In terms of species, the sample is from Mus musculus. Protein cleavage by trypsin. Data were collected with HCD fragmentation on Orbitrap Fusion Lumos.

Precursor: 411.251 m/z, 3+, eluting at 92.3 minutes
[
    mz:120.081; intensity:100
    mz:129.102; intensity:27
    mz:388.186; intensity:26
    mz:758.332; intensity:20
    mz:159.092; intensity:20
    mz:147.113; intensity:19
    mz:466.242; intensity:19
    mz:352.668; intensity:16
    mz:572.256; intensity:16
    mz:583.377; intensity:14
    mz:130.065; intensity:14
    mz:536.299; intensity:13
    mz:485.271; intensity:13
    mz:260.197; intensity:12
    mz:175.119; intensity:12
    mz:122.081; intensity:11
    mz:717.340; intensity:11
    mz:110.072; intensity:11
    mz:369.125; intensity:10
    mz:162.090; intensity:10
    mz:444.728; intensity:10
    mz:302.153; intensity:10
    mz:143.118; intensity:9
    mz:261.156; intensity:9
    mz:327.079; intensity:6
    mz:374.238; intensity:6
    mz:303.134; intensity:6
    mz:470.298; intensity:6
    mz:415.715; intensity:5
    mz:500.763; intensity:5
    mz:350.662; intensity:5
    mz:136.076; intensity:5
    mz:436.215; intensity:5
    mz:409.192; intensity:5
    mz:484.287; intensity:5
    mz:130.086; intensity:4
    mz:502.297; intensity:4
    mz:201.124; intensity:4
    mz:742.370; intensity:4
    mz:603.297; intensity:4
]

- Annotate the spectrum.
  y1 +K (147.113); y2 +N (261.156); y3 +L (374.238); y4 +Q (502.297); b4 (470.298); b5 +L (583.377); y1-H2O (129.102); y1-NH3 (130.086); y4-H2O (484.287); y4-NH3 (485.271); imm. F (120.081)

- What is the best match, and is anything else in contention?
  1) KILDLFQLNK, 0.99

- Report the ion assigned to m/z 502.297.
  The signal at m/z 502.297 corresponds to y4, namely the last 4 residues (QLNK), charge 1+.

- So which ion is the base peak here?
  m/z 120.081 is assigned as imm. F, that is, the immonium ion of phenylalanine.